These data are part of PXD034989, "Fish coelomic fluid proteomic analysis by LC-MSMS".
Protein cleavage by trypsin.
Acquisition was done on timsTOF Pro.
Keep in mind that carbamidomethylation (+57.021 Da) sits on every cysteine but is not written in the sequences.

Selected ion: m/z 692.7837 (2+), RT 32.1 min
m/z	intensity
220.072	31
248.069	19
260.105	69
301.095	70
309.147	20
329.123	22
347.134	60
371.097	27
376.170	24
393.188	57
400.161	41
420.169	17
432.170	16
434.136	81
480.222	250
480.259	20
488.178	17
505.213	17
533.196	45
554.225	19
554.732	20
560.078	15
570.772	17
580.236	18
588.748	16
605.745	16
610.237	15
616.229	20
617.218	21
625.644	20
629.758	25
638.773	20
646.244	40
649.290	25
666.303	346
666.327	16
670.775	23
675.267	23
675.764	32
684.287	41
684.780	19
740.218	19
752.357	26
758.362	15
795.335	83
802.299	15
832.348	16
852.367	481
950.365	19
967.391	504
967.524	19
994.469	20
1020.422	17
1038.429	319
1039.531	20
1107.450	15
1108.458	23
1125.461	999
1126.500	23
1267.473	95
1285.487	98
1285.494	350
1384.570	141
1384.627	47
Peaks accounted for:
- int(CS), 248.069
- b(2), 260.105
- b(3)-H2O, 329.123
- b(3), 347.134
- y(3)-NH3, 376.170
- y(3), 393.188
- b(4)-H2O, 400.161
- int(CSAD), 434.136
- y(4), 480.222
- int(DGEW), 488.178
- b(5), 533.196
- y(10)-H2O++, 554.225
- y(10)-NH3++, 554.732
- y(5), 666.303
- y(6), 795.335
- y(7), 852.367
- y(8)-NH3, 950.365
- y(8), 967.391
- y(9)-H2O, 1020.422
- y(9), 1038.429
- y(10)-H2O, 1107.450
- y(10), 1125.461
- y(11)-H2O, 1267.473
- y(11), 1285.494
Candidate: VCSADGEWSSMR
Confidence in the match: very strong, 99%
Error: -1.4 ppm; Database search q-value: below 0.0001